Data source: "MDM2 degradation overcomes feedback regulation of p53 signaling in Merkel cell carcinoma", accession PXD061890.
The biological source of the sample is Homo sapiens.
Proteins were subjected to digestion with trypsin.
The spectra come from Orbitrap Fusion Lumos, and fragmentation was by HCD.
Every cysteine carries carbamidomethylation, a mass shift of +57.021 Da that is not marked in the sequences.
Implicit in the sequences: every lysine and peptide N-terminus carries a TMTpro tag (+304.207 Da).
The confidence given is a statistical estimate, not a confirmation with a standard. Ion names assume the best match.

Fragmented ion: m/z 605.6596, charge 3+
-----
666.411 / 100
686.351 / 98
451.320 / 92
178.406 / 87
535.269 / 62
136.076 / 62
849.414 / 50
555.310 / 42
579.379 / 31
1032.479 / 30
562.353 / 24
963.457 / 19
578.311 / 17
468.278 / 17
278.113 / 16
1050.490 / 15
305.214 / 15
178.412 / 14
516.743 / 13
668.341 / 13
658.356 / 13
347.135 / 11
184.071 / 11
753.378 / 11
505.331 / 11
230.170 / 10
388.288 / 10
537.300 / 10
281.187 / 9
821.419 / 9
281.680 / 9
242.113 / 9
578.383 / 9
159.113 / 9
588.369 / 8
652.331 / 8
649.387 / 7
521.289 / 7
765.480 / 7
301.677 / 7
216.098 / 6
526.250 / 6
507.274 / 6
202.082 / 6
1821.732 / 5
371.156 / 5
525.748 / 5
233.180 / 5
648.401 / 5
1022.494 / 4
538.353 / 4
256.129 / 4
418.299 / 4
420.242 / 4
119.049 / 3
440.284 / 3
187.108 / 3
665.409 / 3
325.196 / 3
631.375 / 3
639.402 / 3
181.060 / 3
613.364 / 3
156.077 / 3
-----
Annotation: 451.320 -> y1; 579.379 -> y2; 666.411 -> y3; 765.480 -> y4; 468.278 -> b1; 555.310 -> b2; 686.351 -> b3; 849.414 -> b4; 963.457 -> b5; 1050.490 -> b6; 562.353 -> y2-NH3; 281.680 -> y2-NH3(2+); 648.401 -> y3-H2O; 649.387 -> y3-NH3; 325.196 -> y3-NH3(2+); 537.300 -> b2-H2O; 668.341 -> b3-H2O; 1032.479 -> b6-H2O; 440.284 -> a1; 658.356 -> a3; 821.419 -> a4; 1022.494 -> a6; 159.113 -> internal-SV-CO; 184.071 -> internal-NS-H2O; 187.108 -> internal-SV; 202.082 -> internal-NS; 216.098 -> internal-SQ; 278.113 -> internal-YN; 136.076 -> immonium Y; 305.214 -> tag ion
ID: YSMYNSVSQK (99%)
Calculated mass: 1813.9530 Da
Mass error: +2.2 ppm
Matched intensity: 66%
Cleavages seen: 9 of 9
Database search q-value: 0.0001
Protein: Cap-specific mRNA (nucleoside-2'-O-)-methyltransferase 1 (CMTR1, Q8N1G2)
Species: Homo sapiens
Observed mass: 1813.957 Da